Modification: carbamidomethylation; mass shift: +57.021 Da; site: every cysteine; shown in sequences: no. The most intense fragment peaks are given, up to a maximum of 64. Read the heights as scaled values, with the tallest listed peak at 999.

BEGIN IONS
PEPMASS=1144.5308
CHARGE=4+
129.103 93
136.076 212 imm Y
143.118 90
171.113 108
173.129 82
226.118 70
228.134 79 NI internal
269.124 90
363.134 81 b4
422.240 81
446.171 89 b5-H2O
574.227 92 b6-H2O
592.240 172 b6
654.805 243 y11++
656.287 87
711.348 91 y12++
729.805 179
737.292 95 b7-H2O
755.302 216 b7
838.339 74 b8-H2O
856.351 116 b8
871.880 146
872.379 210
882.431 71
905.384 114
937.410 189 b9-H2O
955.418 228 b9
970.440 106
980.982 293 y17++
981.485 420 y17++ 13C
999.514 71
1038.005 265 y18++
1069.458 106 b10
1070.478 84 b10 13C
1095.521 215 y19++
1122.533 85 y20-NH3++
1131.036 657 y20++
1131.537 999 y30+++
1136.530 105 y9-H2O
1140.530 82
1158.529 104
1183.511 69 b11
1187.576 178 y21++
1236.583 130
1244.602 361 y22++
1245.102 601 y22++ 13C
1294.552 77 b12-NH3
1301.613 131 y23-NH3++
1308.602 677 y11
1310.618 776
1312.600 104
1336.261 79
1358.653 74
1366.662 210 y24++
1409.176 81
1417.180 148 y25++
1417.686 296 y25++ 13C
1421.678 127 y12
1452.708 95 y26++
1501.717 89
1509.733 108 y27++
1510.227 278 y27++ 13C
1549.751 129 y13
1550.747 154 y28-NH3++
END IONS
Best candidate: M[Oxidation]GGTTQYTVNNQM[Oxidation]VNATLMNIADNPTNVQLPGMYNKEENAR (0.99)
Molecular formula: C189H304N56O68S4; Mass error: +0.1 ppm; Matched intensity: 74%; Protein match: Ribulose bisphosphate carboxylase/oxygenase activase, chloroplastic (RCA, P10896); Location: 237-277; Organism: Arabidopsis thaliana; Measured neutral mass: 4574.094 Da; Order taken from the database: M1-T4, T5-Q6, Q12-V14, L18-M19, P25-V28, P31-R41

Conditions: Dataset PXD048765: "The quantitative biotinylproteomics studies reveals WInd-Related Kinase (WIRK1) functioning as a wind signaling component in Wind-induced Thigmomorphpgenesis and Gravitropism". The analysed material came from Arabidopsis thaliana. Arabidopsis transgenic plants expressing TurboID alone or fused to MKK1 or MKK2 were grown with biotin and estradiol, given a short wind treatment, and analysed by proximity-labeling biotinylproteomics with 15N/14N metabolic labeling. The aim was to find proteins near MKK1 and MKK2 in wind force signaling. The sample: material: aerial parts; treatment: wind 4 m/s for 5 min; genotype: MKK1-TurboID transgenic. The mass spectrometer was Orbitrap Fusion Lumos.